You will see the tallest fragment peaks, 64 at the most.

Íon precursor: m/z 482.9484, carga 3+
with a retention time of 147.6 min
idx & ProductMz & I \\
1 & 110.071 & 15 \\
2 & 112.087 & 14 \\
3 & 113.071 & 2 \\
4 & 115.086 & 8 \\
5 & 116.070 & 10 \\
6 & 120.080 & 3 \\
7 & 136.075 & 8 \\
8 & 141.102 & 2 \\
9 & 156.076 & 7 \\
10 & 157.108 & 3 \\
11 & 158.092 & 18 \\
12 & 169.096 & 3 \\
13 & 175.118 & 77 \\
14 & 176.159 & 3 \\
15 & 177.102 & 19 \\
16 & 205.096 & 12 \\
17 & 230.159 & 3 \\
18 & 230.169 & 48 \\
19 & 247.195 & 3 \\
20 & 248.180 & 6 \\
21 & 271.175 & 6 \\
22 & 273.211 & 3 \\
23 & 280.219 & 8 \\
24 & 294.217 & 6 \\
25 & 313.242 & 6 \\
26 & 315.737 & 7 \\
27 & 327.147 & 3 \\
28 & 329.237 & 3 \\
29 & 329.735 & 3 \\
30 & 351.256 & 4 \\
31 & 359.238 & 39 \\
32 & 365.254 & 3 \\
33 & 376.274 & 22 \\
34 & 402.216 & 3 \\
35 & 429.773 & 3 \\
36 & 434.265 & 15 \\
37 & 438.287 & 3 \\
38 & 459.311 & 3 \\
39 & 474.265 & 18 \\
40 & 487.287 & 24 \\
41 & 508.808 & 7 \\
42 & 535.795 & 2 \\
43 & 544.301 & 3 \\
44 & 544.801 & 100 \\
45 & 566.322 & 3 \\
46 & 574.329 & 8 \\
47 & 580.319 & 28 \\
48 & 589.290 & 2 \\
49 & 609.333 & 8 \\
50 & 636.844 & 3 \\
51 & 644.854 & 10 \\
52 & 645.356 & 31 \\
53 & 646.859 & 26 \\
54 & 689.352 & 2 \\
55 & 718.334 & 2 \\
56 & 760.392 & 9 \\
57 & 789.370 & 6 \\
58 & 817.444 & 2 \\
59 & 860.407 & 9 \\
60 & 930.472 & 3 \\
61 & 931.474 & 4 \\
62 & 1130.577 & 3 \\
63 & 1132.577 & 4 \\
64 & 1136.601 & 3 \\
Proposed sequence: (tmt)-K(tmt)AAEDDALR (prob. 99%)
Calculated mass: 1445.8244 Da; Precursor error: -0.7 ppm; Share of listed intensity explained: 57%; Bonds covered: 8 of 8; Organism: Chlamydomonas reinhardtii; Precursor neutral mass: 1445.823 Da; Order taken from the database: none
Peak assignments: 544.801 -> b6++; 175.118 -> y1; 230.169 -> whole tag; 359.238 -> y3; 580.319 -> b7++; 487.287 -> b5++; 158.092 -> y1-NH3; 474.265 -> y4; 112.087 -> immonium R-NH3; 860.407 -> y8; 271.175 -> y2-NH3; 294.217 -> b1++; 789.370 -> y7; 329.735 -> b2++; 365.254 -> b3++; 157.108 -> y1-H2O; 429.773 -> b4++; 535.795 -> b6-H2O++; 589.290 -> y5; 718.334 -> y6

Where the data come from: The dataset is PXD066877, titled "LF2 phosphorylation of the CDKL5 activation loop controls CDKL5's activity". Source organism: Chlamydomonas reinhardtii. Peptides were produced with trypsin as the protease. Fragmentation = HCD.